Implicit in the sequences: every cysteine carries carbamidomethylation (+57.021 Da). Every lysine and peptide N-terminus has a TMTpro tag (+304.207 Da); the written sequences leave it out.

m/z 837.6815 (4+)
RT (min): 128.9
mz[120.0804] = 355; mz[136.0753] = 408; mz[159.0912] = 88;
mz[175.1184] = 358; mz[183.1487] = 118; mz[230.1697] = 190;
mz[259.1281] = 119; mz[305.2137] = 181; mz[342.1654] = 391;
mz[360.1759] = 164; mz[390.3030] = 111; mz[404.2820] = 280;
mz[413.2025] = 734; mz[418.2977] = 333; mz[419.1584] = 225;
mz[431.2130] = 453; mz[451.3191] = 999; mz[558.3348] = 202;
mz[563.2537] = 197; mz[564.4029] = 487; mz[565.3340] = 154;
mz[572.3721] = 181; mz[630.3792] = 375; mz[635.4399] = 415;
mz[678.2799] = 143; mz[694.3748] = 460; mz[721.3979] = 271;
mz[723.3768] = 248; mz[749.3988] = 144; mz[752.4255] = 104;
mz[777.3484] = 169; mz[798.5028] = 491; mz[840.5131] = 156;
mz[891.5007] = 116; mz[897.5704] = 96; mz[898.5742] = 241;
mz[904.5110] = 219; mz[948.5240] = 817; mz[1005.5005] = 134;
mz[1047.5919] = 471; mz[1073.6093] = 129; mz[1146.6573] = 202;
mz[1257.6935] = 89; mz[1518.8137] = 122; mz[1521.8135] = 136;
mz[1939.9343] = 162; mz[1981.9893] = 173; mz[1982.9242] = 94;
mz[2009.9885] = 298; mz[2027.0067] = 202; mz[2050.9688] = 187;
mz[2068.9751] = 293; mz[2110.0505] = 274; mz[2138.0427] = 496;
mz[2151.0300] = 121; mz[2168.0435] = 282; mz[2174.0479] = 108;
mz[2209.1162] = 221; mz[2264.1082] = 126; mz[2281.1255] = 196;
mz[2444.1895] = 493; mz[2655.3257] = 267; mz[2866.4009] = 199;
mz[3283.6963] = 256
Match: LM[Oxidation]EPIYLVEIQCPEQVVGGIYGVLNR with a calcium ion in place of two protons (+37.947 Da) (unlocalised)
Certainty: 90%
Protein match: Elongation factor 2 (Eef2, P58252); Protein positions: 740-765; Precursor neutral mass: 3346.697 Da
Peak identities:
imm Y 136.08
y1 175.12
cleaved tag 305.21
a1 390.30
b1 418.30
y5 558.33
b2 565.33
b3-CH4SO 630.38
b3 694.37
y6 721.40
b5-CH4SO 840.51
y8 891.50
b5 904.51
y9 948.52
y10 1047.59
y11 1146.66
y12-NH3 1257.69
y17 1939.93
b14-CH4SO 2009.99
y18-H2O 2050.97
y18 2068.98
b15-CH4SO 2138.04
y19-NH3 2151.03
y19 2168.04
y20-NH3 2264.11
y20 2281.13
y21 2444.19
y25-CH4SO 2866.40

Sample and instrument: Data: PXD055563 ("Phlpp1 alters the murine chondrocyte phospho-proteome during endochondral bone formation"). Taxon: Mus musculus. Cleaved with trypsin. Mass spectrometer used: Orbitrap Fusion Lumos.